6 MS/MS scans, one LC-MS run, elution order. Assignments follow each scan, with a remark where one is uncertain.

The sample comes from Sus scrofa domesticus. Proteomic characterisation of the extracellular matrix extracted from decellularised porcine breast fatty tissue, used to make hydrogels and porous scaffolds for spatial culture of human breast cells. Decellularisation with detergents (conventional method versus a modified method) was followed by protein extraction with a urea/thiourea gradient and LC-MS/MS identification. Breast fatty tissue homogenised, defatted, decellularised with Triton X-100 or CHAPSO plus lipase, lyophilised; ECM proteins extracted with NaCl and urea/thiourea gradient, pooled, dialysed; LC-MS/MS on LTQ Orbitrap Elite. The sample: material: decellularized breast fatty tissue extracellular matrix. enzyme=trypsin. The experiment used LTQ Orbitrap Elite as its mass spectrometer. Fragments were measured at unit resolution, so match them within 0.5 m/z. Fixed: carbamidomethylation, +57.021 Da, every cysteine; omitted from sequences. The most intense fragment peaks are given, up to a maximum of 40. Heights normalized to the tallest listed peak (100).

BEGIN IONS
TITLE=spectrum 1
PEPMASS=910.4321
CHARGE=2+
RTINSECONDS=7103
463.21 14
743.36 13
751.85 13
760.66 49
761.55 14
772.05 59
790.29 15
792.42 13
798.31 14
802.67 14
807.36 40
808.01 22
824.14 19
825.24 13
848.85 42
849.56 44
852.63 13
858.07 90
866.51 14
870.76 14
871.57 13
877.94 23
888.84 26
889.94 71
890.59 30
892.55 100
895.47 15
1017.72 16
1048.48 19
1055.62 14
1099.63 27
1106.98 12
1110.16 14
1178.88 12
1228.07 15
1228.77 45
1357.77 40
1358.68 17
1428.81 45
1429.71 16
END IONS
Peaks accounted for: [(463.21, "y6"), (772.05, "b14++"), (858.07, "b16++"), (1099.63, "b9"), (1228.77, "b10"), (1357.77, "b11"), (1358.68, "b11 iso1"), (1428.81, "b12"), (1429.71, "b12 iso1")]
Candidate peptides:
* ELEEISERLEEAGGATS, 0.99

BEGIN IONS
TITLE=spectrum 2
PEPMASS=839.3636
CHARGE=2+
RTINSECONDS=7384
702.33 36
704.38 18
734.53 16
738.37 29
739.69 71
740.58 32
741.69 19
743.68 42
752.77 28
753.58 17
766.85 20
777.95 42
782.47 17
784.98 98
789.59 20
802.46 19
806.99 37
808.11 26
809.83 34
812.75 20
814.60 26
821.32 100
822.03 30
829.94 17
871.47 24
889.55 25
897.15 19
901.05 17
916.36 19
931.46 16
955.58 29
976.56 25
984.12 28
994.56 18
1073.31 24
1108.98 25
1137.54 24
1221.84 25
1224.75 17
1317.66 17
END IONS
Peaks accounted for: [(702.33, "b8"), (789.59, "b9"), (802.46, "y9"), (871.47, "y10-H2O"), (889.55, "y10"), (976.56, "y11"), (1137.54, "b13"), (1224.75, "b14"), (1317.66, "y16")]
Candidate peptides:
* CSIGGGGLSSGGFSGGSFS, 0.85

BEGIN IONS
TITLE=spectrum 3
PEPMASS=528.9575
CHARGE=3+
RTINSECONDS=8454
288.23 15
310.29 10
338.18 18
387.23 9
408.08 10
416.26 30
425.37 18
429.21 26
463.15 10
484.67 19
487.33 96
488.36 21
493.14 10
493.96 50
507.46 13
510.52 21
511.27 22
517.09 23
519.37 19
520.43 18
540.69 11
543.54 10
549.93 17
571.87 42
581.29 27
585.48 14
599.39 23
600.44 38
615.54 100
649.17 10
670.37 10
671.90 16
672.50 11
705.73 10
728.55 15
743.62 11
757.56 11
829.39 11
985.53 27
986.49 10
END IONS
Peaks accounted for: [(288.23, "y2"), (416.26, "y3"), (425.37, "b4-H2O"), (429.21, "b8++ or y7++"), (487.33, "y4"), (488.36, "y4 iso1"), (493.96, "y8++"), (543.54, "y9++"), (549.93, "b10++"), (571.87, "y10++"), (585.48, "b11++"), (599.39, "b6"), (600.44, "y5"), (615.54, "y11++"), (671.90, "y12++"), (728.55, "y6 or y13++"), (985.53, "b9")]
Candidate peptides:
* ELISGVEEQLAQLR, 0.99

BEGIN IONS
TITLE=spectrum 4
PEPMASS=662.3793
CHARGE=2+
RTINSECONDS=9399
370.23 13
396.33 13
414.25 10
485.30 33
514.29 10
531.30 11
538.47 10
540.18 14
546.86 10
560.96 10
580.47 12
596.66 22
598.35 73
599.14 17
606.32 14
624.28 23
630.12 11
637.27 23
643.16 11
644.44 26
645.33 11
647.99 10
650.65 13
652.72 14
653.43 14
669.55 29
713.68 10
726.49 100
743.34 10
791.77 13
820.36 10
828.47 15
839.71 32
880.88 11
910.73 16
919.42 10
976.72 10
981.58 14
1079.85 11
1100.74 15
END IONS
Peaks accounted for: [(396.33, "b5-H2O"), (414.25, "b5"), (485.30, "b6"), (580.47, "b7-H2O"), (598.35, "b7"), (653.43, "p-H2O++"), (669.55, "y6"), (726.49, "y7"), (839.71, "y8"), (910.73, "y9"), (981.58, "y10")]
Candidate peptides:
* ASALAAIGPPTELL, 0.90

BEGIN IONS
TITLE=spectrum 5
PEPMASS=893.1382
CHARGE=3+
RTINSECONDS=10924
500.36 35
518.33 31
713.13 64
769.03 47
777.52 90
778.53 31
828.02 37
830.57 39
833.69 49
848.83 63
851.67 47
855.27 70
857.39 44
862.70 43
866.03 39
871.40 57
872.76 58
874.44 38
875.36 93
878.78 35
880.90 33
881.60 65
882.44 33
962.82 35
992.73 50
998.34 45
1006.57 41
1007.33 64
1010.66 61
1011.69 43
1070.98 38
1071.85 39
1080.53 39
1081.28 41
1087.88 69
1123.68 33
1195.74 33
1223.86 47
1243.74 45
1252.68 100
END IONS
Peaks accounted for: [(500.36, "b5"), (518.33, "y4"), (713.13, "b13++"), (777.52, "b14++"), (881.60, "y7"), (882.44, "y7 iso1"), (1006.57, "b18++"), (1010.66, "y8"), (1011.69, "y8 iso1"), (1080.53, "b19++"), (1123.68, "y9"), (1252.68, "y10")]
Candidate peptides:
* VISTVTNNIQQIIEIEDTFETLR picked at isotope +1, 0.35
* VISTVTNN(deam)IQQIIEIEDTFETLR, 0.20
* VISTVTN(deam)NIQQIIEIEDTFETLR, 0.10
* VISTVTNNIQ(deam)QIIEIEDTFETLR, 0.10

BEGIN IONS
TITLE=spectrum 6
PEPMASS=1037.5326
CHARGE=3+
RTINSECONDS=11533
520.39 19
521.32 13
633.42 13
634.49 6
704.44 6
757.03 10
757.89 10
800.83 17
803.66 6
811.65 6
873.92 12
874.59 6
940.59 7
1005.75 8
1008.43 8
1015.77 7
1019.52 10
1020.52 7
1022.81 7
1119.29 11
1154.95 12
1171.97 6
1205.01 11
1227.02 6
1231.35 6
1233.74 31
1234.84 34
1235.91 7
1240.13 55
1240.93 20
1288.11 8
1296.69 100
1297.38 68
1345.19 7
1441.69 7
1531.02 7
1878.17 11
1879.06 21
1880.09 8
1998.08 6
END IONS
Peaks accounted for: [(520.39, "y4"), (633.42, "y5"), (634.49, "y5 iso1"), (704.44, "y6"), (757.03, "b15-H2O++"), (803.66, "y7"), (811.65, "b9"), (873.92, "b17-H2O++"), (874.59, "y8"), (1119.29, "b21++"), (1154.95, "b22++"), (1233.74, "y11"), (1531.02, "b15"), (1878.17, "b18")]
Candidate peptides:
* GIGIGNADITEM(ox)QTISFIPDFAVAIPTFR, 0.85